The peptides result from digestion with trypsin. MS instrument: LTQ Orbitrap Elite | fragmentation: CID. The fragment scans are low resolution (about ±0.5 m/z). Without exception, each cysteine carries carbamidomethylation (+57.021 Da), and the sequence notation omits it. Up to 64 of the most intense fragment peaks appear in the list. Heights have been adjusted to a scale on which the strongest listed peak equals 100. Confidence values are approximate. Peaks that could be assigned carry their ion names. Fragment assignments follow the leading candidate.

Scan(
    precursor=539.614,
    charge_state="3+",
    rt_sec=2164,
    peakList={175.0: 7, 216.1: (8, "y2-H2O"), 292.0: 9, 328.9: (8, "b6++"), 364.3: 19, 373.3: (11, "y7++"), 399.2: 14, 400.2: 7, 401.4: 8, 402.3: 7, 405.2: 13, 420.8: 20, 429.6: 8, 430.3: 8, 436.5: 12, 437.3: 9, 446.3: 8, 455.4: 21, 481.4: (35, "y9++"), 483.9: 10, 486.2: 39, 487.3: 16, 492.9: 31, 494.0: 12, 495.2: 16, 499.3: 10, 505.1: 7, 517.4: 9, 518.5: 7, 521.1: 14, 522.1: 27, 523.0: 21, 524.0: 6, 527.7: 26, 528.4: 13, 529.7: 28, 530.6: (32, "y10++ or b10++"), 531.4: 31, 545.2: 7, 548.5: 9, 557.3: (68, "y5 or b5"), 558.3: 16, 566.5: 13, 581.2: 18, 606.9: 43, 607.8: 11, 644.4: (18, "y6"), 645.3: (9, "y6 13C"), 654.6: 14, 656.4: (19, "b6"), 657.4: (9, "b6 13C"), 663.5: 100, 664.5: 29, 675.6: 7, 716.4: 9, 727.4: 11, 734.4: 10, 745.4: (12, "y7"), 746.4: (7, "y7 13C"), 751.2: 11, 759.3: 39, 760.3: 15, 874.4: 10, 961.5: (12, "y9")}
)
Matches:
1. SVLK(+42.01)SVESTSPEPSK: 45%